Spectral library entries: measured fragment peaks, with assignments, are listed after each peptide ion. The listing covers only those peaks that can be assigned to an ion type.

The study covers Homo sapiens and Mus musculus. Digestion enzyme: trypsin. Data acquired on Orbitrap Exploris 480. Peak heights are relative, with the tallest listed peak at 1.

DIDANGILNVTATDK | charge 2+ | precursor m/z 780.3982
129.102/0.22 "y1-H2O"
147.113/0.12 "y1"
173.092/0.08 "internal-TA"
187.071/0.08 "internal-DA"
201.123/1.00 "a2"
228.134/0.10 "internal-LN"
229.118/0.32 "b2"
262.139/0.10 "y2"
301.114/0.06 "internal-DAN"
344.145/0.33 "b3"
358.135/0.13 "internal-DANG"
363.187/0.11 "y3"
415.182/0.06 "b4"
416.215/0.04 "y4-H2O"
434.225/0.16 "y4"
535.272/0.31 "y5"
569.221/0.07 "b6-NH3"
586.245/0.07 "b6"
634.339/0.13 "y6"
748.385/0.23 "y7"
861.467/0.50 "y8"
974.556/0.08 "y9"
1031.575/0.21 "y10"
1145.615/0.16 "y11"
1216.649/0.08 "y12"
1314.656/0.04 "y13-NH3"
1331.679/0.07 "y13"
Certainty: confident, 99%

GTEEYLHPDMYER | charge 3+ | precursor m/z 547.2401
131.081/0.27 "a2"
136.075/0.73 "Y immonium"
141.065/0.20 "b2-H2O"
159.076/0.18 "b2"
175.119/0.78 "y1"
405.676/0.07 "y6^2"
465.198/0.08 "y7-H2O^2"
474.205/0.17 "y7^2"
598.266/0.24 "y4"
713.291/0.10 "y5"
793.317/0.04 "y6-NH3"
810.343/1.00 "y6"
947.397/0.16 "y7"
1060.483/0.05 "y8"
Certainty: confident, 99%